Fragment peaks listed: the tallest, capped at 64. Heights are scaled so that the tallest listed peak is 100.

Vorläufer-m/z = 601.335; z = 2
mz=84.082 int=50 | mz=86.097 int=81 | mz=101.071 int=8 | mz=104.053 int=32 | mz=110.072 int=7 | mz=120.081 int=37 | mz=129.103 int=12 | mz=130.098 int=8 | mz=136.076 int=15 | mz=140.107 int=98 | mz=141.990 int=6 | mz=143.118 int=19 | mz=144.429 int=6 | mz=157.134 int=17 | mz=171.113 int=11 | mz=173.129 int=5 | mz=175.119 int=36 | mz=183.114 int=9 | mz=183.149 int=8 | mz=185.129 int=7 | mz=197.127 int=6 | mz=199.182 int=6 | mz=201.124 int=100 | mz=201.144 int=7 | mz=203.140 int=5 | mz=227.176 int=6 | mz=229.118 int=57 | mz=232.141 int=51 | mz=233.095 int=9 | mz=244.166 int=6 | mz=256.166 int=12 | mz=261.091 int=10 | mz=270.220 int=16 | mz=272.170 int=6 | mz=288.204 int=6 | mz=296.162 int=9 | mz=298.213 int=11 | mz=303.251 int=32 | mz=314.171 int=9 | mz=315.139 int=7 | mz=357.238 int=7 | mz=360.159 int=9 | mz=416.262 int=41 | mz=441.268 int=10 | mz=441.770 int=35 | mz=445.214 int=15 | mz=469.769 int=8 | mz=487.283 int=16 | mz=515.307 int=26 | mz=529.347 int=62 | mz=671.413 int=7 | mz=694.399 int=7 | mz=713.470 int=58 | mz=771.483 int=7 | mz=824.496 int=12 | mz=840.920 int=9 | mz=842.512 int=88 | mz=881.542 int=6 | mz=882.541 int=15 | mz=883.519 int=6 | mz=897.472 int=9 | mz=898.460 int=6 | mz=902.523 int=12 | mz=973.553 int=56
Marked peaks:
- y1, 175.119
- y2, 232.141
- y3, 416.262
- y4, 529.347
- y5, 713.470
- y5++, 357.238
- y6, 842.512
- y7, 973.553
- y7++, 487.283
- b2, 229.118
- b3, 360.159
- y6-H2O, 824.496
- a2, 201.124
- internal-ME-CO, 233.095
- internal-ME, 261.091
- internal-K[+56.0262]L-CO, 270.220
- internal-EK[+56.0262]-H2O, 296.162
- internal-K[+56.0262]L, 298.213
- internal-EK[+56.0262], 314.171
- internal-MEK[+56.0262], 445.214
- L/I immonium, 86.097
- M immonium, 104.053
Likeliest peptide: DLMEK[+56.0262]LK[+56.0262]GR (high)
Calculated monoisotopic mass: 1200.6536 Da; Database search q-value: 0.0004; Protein: Nicastrin (NCSTN, Q92542); Species: Homo sapiens; Measured neutral mass: 1200.655 Da; Residues the ladder does not order: D1-L2

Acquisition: Derived from Homo sapiens. Sample details: strain: U2OS; material: cells (histone gel bands from total extract). enzyme=trypsin. Tandem mass spectra were obtained on Q Exactive HF by means of HCD fragmentation.